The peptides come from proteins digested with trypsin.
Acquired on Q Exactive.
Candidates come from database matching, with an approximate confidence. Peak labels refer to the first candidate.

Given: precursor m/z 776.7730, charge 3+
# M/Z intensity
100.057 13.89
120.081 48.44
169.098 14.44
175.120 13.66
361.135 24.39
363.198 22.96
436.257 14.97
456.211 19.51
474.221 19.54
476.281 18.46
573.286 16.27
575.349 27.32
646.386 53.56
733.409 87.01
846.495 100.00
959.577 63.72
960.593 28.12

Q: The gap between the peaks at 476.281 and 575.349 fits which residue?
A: That is a gap of 99.068, so it matches valine (V) (residue mass 99.068).

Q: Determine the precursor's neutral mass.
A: In daltons, 2327.297, from (m/z − 1.00728) × 3.

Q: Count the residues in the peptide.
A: The peptide has 23 residues.

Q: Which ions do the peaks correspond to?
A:
175.120,y1+
363.198,y3+
476.281,y4+
575.349,y5+
646.386,y6+
733.409,y7+
846.495,y8+
959.577,y9+
361.135,b4+
474.221,b5+
573.286,b6+
456.211,b5-H2O+

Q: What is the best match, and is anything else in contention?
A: {"SASDIVLTEPGLSVIISAVLTSR": 0.99}

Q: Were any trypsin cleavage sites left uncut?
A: Missed sites: 0.